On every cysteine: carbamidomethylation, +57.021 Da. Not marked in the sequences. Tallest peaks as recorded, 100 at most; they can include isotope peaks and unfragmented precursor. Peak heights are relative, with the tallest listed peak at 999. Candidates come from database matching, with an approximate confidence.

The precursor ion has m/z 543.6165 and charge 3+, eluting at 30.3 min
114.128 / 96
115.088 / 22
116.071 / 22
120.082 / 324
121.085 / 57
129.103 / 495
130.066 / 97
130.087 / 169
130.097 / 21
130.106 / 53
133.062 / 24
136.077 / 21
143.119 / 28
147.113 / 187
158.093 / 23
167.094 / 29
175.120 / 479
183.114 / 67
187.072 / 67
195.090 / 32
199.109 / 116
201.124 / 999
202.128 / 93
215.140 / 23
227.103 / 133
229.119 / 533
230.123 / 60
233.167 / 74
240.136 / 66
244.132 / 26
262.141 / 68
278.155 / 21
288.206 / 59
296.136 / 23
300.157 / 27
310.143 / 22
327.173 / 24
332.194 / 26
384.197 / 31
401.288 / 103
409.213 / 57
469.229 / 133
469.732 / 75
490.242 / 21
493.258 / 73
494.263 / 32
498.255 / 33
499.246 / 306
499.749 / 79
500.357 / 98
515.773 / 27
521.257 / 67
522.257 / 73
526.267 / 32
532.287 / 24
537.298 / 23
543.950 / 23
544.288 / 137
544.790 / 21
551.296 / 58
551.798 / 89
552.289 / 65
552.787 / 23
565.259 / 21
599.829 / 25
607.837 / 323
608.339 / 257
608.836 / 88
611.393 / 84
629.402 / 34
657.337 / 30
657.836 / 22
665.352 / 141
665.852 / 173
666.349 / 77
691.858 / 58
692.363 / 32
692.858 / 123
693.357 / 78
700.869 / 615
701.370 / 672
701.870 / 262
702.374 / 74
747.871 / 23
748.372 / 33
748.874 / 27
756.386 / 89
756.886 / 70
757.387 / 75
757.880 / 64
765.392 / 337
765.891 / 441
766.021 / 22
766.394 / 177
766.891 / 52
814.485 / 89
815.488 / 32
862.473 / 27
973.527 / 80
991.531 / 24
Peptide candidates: not identified
Neutral mass: 1627.828 Da

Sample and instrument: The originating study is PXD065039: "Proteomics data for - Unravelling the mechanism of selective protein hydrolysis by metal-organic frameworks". The sample was sourced from Bos taurus. Digestion protease: trypsin. Acquisition instrument: Q Exactive HF.